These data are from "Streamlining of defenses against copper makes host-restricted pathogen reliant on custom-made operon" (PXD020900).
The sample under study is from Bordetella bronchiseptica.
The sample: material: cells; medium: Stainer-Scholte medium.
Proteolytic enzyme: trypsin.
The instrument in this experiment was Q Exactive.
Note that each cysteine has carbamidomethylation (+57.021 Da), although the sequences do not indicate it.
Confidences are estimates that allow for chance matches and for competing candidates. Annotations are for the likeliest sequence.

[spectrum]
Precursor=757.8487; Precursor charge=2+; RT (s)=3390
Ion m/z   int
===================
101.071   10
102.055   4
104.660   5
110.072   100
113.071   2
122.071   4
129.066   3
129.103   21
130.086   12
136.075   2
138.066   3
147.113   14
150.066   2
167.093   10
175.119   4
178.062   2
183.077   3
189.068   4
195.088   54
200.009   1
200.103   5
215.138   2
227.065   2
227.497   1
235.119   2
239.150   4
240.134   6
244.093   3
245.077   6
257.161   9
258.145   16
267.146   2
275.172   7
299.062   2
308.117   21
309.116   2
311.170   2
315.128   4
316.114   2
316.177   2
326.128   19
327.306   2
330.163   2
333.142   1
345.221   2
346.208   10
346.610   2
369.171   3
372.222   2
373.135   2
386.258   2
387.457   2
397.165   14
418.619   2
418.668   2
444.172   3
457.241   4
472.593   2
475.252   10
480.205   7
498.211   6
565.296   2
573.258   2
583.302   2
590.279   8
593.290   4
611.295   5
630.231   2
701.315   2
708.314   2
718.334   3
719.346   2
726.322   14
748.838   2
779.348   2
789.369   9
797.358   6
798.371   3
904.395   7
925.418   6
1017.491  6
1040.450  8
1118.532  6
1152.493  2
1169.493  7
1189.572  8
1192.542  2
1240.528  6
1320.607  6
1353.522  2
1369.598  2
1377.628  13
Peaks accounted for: Imm-Q (101.071), Imm-E (102.055), Imm-H (110.072), y1-H2O (129.103), y1-NH3 (130.086), y1 (147.113), a2 (167.093), int. GM (189.068), b2 (195.088), int. AQ (200.103), int. TL (215.138), int. DE-H2O (227.065), int. QD (244.093), int. DE (245.077), y2-H2O (257.161), y2-NH3 (258.145), y2 (275.172), b3-H2O (308.117), int. DAQ (315.128), int. DEA (316.114), b3 (326.128), y3 (346.208), a4 (369.171), int. QDE (373.135), b4 (397.165), int. AQDE (444.172), y4-H2O (457.241), y4 (475.252), b5-H2O (480.205), b5 (498.211), y5-NH3 (573.258), a6 (583.302), y5 (590.279), b6-H2O (593.290), b6 (611.295), y6-NH3 (701.315), b7-H2O (708.314), y6 (718.334), b7 (726.322), prec-H2O(2+) (748.838), b8-H2O (779.348), y7 (789.369), b8 (797.358), y8 (904.395), b9 (925.418), y9 (1017.491), b10 (1040.450), y10 (1118.532), b11 (1169.493), y11 (1189.572), b12 (1240.528), y12 (1320.607), y13 (1377.628)
Plausible peptides:
#1 HGMATLDAQDEAQK: confident, 99%
Modified residues: none | Precursor mass error: -0.2 ppm | Backbone bonds with an ion: 13 of 13 | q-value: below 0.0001 | Residues whose order the peaks leave open: none